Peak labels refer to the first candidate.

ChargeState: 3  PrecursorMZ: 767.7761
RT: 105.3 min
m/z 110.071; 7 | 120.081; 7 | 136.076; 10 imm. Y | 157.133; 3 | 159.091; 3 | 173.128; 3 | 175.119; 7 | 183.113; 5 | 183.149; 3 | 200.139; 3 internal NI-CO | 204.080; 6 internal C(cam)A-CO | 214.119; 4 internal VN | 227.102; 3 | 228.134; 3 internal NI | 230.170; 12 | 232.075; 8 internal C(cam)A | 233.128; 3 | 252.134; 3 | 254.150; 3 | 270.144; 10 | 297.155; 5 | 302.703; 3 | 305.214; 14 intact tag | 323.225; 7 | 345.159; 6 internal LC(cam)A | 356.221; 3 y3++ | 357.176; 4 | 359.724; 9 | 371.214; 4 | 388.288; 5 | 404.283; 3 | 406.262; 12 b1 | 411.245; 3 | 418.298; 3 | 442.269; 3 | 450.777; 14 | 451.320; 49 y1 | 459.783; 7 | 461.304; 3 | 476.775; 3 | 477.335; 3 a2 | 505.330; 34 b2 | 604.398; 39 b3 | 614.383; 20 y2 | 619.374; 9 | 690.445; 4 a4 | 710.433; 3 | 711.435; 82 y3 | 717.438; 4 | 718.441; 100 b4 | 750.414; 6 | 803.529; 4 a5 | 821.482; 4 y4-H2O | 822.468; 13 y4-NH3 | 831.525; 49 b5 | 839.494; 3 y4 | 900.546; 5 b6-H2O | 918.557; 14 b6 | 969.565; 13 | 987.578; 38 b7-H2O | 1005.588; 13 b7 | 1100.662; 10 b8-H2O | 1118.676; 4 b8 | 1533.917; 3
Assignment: (tmtpro)-TVVNISSLC(cam)ALQPYK(tmtpro)
Conf.: 99%
PTMs: a TMTpro tag on the N-terminus, carbamidomethylation on C9 and a TMTpro tag on K15
Monoisotopic mass: 2300.3059 Da
Error: +0.2 ppm
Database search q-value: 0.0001
Protein's organism: Mus musculus
Measured neutral mass: 2300.306 Da

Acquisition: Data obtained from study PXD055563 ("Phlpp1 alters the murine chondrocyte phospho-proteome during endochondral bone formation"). Organism of origin: Mus musculus. Enzyme used for proteolysis: trypsin. Which instrument? Orbitrap Fusion Lumos.